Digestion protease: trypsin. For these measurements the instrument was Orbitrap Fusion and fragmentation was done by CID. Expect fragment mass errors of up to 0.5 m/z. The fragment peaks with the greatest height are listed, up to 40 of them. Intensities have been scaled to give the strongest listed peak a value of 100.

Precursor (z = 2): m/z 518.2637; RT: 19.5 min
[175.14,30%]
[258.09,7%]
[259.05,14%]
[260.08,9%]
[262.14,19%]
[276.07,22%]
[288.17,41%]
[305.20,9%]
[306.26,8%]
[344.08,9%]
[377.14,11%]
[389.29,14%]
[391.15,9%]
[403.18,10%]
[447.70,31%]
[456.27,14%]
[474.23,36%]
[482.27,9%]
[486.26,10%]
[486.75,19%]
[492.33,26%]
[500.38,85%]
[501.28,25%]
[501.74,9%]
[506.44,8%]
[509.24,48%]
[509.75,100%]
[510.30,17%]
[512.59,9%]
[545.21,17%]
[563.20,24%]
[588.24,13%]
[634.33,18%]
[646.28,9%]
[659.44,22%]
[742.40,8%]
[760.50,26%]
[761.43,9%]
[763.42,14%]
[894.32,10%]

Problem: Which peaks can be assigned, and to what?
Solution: y1 +R 175.14, y2 +L 288.17, y3 +T 389.29, y5 +AQ 588.24, y6 +A 659.44, y7 +T 760.50, b2 +M(+15.99)Q 276.07, b3 +T 377.14, y7-H2O 742.40, b2-H2O 258.09, b2-NH3 259.05, parent-H2O(2+) 509.24, y7 13C 761.43

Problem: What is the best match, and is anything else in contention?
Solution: M(+15.99)QTAAQTLR
Certainty: 99%

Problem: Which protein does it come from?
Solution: Uncharacterized protein (AB1Y20_023415, A0AB34JFE1), residues 118 to 126.